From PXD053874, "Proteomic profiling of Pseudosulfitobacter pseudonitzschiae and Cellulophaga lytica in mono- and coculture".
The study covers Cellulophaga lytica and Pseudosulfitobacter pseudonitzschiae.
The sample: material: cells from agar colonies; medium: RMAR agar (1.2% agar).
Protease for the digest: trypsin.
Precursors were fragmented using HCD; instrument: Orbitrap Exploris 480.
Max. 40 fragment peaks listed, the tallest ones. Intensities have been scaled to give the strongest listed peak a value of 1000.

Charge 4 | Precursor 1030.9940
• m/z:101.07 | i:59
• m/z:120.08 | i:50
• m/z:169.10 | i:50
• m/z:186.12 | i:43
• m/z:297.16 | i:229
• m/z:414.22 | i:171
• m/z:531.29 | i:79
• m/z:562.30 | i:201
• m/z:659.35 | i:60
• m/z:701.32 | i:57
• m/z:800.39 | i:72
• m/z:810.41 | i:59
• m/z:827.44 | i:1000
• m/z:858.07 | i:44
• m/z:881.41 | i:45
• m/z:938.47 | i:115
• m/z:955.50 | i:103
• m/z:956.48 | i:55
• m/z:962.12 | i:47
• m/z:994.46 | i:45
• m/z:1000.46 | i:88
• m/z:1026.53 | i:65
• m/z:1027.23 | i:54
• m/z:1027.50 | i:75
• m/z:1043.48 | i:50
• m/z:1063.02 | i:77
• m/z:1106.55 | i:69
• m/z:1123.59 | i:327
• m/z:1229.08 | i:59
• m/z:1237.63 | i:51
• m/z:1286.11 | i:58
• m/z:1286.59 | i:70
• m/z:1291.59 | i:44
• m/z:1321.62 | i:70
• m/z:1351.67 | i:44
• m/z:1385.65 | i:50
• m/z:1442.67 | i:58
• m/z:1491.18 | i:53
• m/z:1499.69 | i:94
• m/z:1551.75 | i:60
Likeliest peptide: YATEVHVQDFTFLSTKQESMNNAQNNPAQPAQQQQK
Confidence: 99%
Alternatives: none found
Calculated mass: 4119.9345 Da | Mass error: +3.0 ppm | Cleavages seen: 18 of 35 | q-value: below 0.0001 | Protein: Single-stranded DNA-binding protein (Celly_1026, F0RE93) | Location: 97-132 | Species: Cellulophaga lytica | Measured neutral mass: 4119.947 Da | Order taken from the database: Y1-H6, Q8-D9, F10-T11, F12-L13, S14-E18, M20-N21, P30-A31, Q33-K36
Peak labels:
y4 531.29
y5 +Q 659.35
y7 +PA 827.44
y7 2+ 414.22
y8 +Q 955.50
y9 +A 1026.53
y10 +P 1123.59
y10 2+ 562.30
y11 +N 1237.63
y12 +N 1351.67
b6 701.32
b7 +V 800.39
b9 +QD 1043.48
b11 +FT 1291.59
b13 +FL 1551.75
b18 2+ 1063.02
b19 2+ +S 1106.55
b21 2+ +MN 1229.08
b22 2+ +N 1286.11
b23 2+ +A 1321.62
b23 3+ 881.41
b24 2+ +Q 1385.65
b25 2+ +N 1442.67
b25 3+ 962.12
b26 2+ +N 1499.69
y7-NH3 810.41
y8-NH3 938.47
b26-NH3 2+ 1491.18
internal PA 169.10
internal PAQ 297.16
imm Q 101.07
imm F 120.08